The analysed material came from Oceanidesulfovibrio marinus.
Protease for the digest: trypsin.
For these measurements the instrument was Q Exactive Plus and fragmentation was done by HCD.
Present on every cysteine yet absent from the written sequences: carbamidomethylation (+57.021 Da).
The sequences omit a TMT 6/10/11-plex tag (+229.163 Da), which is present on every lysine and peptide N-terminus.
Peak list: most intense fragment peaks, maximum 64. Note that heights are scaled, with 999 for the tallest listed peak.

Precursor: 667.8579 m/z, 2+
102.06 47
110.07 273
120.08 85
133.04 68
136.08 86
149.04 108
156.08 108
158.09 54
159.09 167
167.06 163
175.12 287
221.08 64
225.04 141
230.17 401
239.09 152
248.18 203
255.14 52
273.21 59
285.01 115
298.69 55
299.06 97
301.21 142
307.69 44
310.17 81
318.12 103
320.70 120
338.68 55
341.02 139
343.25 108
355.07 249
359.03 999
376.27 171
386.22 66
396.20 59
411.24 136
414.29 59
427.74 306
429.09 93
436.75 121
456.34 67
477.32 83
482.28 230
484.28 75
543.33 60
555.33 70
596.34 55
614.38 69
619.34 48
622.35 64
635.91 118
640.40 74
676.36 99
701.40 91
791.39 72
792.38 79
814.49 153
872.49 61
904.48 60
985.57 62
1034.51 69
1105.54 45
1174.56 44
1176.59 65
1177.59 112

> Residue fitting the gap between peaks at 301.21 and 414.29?
The gap comes to 113.08. The residue that fits is leucine or isoleucine (L/I), residue mass 113.08.

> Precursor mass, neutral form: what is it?
Subtract 1.00728 from the m/z and multiply the result by 2: 1333.701 Da.

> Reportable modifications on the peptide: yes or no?
None to report.

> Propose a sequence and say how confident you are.
ALESALWCR
Match probability: 99%
Alternatives: none

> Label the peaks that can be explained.
imm. E = 102.06, imm. C(cam) = 133.04, y1-NH3 = 158.09, imm. W = 159.09, y1 = 175.12, tag ion = 230.17, a1 = 273.21, b1 = 301.21, y2-NH3 = 318.12, b2 = 414.29, b3 = 543.33, b5 = 701.40, y6 = 792.38, b6 = 814.49, y8 = 1034.51

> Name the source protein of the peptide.
Mannitol dehydrogenase family protein (E8L03_11675, A0ABX6NG03), residues 404 to 412; number of other genes with the same peptide: 1.

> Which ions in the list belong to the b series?
b1, b2, b3, b5 and b6.

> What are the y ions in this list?
y1, y6 and y8.